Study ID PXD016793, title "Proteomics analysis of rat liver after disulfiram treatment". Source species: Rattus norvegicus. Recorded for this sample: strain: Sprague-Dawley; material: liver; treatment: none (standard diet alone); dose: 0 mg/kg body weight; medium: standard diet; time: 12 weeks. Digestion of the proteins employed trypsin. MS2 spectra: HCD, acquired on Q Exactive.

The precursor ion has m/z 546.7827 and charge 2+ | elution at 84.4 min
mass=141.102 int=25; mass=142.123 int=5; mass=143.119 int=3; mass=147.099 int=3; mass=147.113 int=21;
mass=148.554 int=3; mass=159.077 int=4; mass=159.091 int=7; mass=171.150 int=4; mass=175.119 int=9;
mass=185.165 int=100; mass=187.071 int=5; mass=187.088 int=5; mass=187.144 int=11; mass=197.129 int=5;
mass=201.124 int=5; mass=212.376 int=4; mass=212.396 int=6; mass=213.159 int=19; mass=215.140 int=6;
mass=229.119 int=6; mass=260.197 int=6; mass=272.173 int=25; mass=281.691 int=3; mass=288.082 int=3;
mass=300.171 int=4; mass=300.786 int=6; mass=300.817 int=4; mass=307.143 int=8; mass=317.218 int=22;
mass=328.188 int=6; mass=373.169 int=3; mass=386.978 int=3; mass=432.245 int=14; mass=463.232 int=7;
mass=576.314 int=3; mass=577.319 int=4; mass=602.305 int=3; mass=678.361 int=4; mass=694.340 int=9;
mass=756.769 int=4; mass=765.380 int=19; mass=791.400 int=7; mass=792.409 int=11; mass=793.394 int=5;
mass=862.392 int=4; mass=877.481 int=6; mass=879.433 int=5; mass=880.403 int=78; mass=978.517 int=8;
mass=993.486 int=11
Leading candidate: VIN[Deamidated]AFDDGLK (confidence 0.99)
Formula: C49H77N11O17; Monoisotopic mass: 1091.5499 Da; Mass error: +0.9 ppm; Explained intensity: 60%; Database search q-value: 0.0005; Neutral mass: 1091.551 Da; Residues the ladder does not order: F5-D6
Assignments: 185.165 a2, 880.403 y8, 317.218 y3, 147.113 y1, 765.380 y7, 213.159 b2, 432.245 y4, 993.486 y9, 694.340 y6, 260.197 y2, 328.188 b3, 229.119 internal-IN[Deamidated], 187.071 internal-N[Deamidated]A, 201.124 internal-IN[Deamidated]-CO, 159.077 internal-N[Deamidated]A-CO, 862.392 y8-H2O, 288.082 internal-DDG